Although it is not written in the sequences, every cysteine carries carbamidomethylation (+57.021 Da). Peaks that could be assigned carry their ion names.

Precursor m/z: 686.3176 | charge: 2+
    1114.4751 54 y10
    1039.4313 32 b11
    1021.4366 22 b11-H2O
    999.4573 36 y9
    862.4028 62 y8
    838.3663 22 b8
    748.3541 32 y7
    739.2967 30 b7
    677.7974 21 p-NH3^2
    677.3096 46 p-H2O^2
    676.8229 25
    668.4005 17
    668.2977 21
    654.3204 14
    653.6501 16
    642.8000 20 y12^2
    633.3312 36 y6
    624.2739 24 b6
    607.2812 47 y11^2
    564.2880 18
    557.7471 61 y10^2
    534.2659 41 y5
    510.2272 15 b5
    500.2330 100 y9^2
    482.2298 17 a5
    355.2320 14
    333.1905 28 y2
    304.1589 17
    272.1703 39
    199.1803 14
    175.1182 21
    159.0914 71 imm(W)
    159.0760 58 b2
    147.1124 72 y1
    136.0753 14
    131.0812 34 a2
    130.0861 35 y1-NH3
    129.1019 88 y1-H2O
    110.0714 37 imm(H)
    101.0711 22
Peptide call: SAVDHNDVGGSWK [99%]
Elemental formula: C58H86N18O21
Calculated monoisotopic mass: 1370.6215 Da
Matched intensity: 82%
Cleavages seen: 10 of 12
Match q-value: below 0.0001

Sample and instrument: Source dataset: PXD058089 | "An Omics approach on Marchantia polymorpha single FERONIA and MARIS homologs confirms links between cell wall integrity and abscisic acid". Species: Marchantia polymorpha. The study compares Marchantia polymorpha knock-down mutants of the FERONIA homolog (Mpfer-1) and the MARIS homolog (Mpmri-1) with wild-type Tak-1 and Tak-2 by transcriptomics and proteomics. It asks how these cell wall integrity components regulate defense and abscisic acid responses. Sample conditions: run type: fraction series; material: thallus with rhizoids; pooled conditions: Tak-1, Tak-2, Mpfer-1, Mpmri-1; extract: strong cation exchange fractionation; fraction: SCX fraction 8. Proteins were cut into peptides with trypsin. Acquired on Q Exactive Plus with HCD.